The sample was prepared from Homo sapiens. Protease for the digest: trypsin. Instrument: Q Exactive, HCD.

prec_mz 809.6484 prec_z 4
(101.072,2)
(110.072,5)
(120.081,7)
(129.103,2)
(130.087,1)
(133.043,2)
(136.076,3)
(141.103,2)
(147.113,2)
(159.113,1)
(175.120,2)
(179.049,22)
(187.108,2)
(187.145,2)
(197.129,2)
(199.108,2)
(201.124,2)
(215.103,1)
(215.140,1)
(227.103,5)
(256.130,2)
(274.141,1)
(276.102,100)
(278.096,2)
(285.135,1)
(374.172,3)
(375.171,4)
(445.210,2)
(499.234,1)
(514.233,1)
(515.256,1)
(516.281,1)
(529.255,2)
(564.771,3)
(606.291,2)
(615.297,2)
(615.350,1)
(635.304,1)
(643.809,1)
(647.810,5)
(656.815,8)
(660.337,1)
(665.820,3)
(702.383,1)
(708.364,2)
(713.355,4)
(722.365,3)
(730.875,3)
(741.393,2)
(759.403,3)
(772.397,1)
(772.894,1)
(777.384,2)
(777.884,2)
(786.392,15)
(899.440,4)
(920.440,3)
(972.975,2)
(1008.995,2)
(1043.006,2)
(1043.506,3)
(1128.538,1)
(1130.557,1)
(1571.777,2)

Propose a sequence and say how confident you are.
{"DVFHNHGIHATTIQPEFASVGSK[+114.0429]SSVVPC[+57.0215]": "firm"}

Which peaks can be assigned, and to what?
179.05	y1
276.10	y2
375.17	y3
215.10	b2
499.23	b4
920.44	b8
529.26	b9 2+
1128.54	b10
564.77	b10 2+
615.30	b11 2+
665.82	b12 2+
722.37	b13 2+
1571.78	b14
786.39	b14 2+
899.44	b16 2+
972.98	b17 2+
606.29	b11-H2O 2+
656.82	b12-H2O 2+
713.36	b13-H2O 2+
777.38	b14-H2O 2+
777.88	b14-NH3 2+
1043.01	b19-H2O 2+
187.11	a2
187.15	internal TI-CO
197.13	internal VP
199.11	internal PE-CO
215.14	internal TI
227.10	internal PE
256.13	internal ATT-H2O
274.14	internal ATT
285.14	internal FH
374.17	internal PEF
445.21	internal PEFA
516.28	internal K[+114.0429]SSV
101.07	Q immonium
110.07	H immonium
120.08	F immonium
133.04	C(cam) immonium
1043.51	b19-H2O 2+ isotope

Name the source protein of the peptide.
Proton-coupled zinc antiporter SLC30A1 (SLC30A1, Q9Y6M5), residues 405 to 433.

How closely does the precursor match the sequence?
The expected m/z is 809.6452, making the error +4.0 ppm.

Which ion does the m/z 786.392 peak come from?
m/z 786.392 is labelled b14 2+, which refers to the first 14 residues (DVFHNHGIHATTIQ), charge 2+.

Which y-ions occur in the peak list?
y1, y2 and y3.